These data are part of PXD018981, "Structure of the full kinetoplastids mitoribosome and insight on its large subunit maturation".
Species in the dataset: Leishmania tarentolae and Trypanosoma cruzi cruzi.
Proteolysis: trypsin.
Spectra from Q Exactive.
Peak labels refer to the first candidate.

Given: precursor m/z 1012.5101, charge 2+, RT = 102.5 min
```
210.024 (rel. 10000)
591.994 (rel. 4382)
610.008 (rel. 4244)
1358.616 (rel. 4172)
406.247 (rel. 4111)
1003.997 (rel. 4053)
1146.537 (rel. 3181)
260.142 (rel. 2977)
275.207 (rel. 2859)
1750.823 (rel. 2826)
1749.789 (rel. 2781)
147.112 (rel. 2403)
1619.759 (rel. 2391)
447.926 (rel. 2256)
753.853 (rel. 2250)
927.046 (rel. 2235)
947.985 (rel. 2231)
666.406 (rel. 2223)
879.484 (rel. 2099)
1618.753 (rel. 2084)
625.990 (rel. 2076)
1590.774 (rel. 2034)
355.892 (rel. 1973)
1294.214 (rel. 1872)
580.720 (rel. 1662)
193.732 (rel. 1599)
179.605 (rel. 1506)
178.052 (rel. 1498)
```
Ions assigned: 147.112 (y1), 275.207 (y2), 406.247 (y3), 666.406 (y5), 947.985 (y16++), 1146.537 (b10), 1358.616 (b12), 1618.753 (b14), 1749.789 (b15), 1590.774 (y14-NH3), 1003.997 (parent-NH3++), 260.142 (internal-MK), 1619.759 (b14 isotope)
Putative IDs:
1) EMRPGYGQNLPDFIMKK (highly likely)
Modified residues: none | Chemical formula: C90H142N24O25S2 | Neutral mass: 2023.006 Da | Residues the ladder does not order: M2-L10, P11-D12, F13-I14